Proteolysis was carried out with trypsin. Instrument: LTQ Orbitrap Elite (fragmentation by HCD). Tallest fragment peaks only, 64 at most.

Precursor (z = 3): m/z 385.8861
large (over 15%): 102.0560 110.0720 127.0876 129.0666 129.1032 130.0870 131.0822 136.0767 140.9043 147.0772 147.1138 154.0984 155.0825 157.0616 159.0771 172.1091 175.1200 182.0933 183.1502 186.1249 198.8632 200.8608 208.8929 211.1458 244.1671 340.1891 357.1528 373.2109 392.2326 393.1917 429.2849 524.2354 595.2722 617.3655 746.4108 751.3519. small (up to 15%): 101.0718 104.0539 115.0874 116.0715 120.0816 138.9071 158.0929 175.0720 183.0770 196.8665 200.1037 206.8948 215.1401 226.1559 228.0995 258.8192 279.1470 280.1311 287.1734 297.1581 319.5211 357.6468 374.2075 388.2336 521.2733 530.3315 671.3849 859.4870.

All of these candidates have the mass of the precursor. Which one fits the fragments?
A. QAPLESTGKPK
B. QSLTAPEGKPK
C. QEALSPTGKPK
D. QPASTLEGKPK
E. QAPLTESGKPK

Pick A, QAPLESTGKPK. In terms of matched b and y ions, the counts are 9 for A, 3 for B, 4 for C, 5 for D and 7 for E.

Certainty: very high
Fragment matches: 101.0718 -> a1 | 102.0560 -> immonium E | 129.1032 -> y1-H2O | 130.0870 -> y1-NH3 | 147.1138 -> y1 | 172.1091 -> a2 | 182.0933 -> b2-H2O | 183.0770 -> b2-NH3 | 200.1037 -> b2 | 226.1559 -> y2-H2O | 244.1671 -> y2 | 279.1470 -> b3-H2O | 280.1311 -> b3-NH3 | 287.1734 -> int(TGK) | 297.1581 -> b3 | 319.5211 -> y9+++ | 340.1891 -> int(PLE) | 374.2075 -> int(STGK) | 392.2326 -> b4-H2O | 429.2849 -> y4 | 521.2733 -> b5-H2O | 530.3315 -> y5 | 617.3655 -> y6 | 746.4108 -> y7 | 859.4870 -> y8